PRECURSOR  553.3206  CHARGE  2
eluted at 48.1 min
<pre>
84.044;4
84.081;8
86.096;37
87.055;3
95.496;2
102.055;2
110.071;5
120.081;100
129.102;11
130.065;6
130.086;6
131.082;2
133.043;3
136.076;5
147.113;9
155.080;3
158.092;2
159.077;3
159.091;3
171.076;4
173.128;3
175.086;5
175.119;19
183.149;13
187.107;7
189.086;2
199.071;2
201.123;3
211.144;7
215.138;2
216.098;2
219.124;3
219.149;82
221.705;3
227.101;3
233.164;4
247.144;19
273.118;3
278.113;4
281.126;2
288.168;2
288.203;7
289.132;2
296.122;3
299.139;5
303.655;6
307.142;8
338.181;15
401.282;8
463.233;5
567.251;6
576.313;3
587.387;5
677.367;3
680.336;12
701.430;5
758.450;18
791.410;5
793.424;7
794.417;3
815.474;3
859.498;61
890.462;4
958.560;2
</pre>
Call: FVTGNK(cm)ILR
Probability correct: 0.75
Alternative assignments: anything else, probability 0.25
Neutral mass: 1104.627 Da
Peak labels:
175.119: y1 +R
288.203: y2 +L
401.282: y3 +I
587.387: y4 +K(cm)
701.430: y5 +N
758.450: y6 +G
859.498: y7 +T
958.560: y8 +V
247.144: b2 +FV
158.092: y1-17
219.149: a2
131.082: int TG-28
159.077: int TG
173.128: int VT-28
201.123: int VT
273.118: int TGN
86.096: immonium L/I
87.055: immonium N
120.081: immonium F

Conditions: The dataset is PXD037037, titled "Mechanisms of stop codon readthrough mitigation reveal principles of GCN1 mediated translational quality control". The study's record names Caenorhabditis elegans and Homo sapiens. Digestion of the proteins employed trypsin. Instrument: Q Exactive HF; fragmentation: HCD.